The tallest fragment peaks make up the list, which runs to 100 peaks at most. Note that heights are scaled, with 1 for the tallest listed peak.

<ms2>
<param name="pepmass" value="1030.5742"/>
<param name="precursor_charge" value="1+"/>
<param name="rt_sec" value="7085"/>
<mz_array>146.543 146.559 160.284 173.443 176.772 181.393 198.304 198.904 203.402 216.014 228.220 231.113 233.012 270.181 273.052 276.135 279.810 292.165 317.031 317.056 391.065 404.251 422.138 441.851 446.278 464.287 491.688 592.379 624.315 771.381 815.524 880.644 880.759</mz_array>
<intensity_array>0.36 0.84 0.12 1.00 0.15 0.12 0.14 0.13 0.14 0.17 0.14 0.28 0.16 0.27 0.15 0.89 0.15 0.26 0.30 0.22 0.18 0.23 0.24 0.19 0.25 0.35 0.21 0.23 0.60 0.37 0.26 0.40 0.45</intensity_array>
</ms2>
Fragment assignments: {"y4": 464.287, "y5 +K": 592.379, "b3 +GAF": 276.135, "b6 +YKG": 624.315, "b7 +F": 771.381, "y4-18": 446.278}
Peptide: GAFYKGFIK
Confidence: firm, 99%
Modified residues: none
Calculated mass: 1029.5648 Da
Precursor mass error: +2.1 ppm
Bonds covered: 5 of 8
Residues whose order the peaks leave open: G1-F3, I8-K9

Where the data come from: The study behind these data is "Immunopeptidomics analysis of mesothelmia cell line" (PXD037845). The sample analysed here came from Homo sapiens. The workflow contained no protease digestion step. Spectra were acquired on Orbitrap Fusion.